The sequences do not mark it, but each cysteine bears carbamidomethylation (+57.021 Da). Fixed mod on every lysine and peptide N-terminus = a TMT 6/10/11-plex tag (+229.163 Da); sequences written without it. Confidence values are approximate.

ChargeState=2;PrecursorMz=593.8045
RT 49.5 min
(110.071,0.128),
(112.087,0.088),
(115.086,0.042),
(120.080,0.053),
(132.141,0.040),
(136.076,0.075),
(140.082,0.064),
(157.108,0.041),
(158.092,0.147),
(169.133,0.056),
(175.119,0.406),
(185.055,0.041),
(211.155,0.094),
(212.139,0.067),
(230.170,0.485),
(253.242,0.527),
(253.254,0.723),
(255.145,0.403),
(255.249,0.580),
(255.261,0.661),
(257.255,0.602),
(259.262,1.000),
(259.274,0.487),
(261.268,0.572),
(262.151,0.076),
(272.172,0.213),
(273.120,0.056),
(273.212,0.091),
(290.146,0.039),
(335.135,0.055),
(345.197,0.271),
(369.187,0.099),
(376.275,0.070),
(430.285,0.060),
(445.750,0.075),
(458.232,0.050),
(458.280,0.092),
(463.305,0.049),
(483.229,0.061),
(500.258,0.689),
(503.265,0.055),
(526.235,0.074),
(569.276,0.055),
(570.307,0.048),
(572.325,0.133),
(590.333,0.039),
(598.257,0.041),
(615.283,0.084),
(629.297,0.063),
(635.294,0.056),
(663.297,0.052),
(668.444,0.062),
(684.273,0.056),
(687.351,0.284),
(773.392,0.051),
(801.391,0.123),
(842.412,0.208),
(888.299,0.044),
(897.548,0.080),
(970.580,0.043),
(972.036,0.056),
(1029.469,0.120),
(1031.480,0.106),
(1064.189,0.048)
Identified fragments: 112.087 -> imm. R-NH3 | 157.108 -> y1-H2O | 158.092 -> y1-NH3 | 175.119 -> y1 | 230.170 -> tag ion | 255.145 -> y2-NH3 | 272.172 -> y2 | 345.197 -> b1 | 369.187 -> y3-NH3 | 430.285 -> a2 | 458.280 -> b2 | 483.229 -> y4-NH3 | 500.258 -> y4 | 572.325 -> b3 | 598.257 -> y5-NH3 | 615.283 -> y5 | 687.351 -> b4 | 801.391 -> b5 | 842.412 -> y7
Match: DINN(+0.98)NNPR
P(correct): 0.99
Could also be: none
Elemental formula: C45[13C]4H80N15[15N]O18
Theoretical neutral mass: 1185.5941 Da
Bond coverage: 7 of 7
Protein: Uncharacterized protein (MGAL_10B092203B, A0A8B6FEC8)
Protein positions: 164-171
Taxon: Mytilus galloprovincialis
Precursor neutral mass: 1185.594 Da

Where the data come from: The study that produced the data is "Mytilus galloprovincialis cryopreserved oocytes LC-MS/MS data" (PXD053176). Sample source (organism): Mytilus galloprovincialis. Sample details: material: oocytes; multiplexed conditions: seawater control, DMSO 1.5 M, ethylene glycol 1.5 M, each cryoprotectant with flash freezing or monitored slow freezing; fraction: 1. The sample was digested using trypsin. Note that the instrument was LTQ Orbitrap Elite.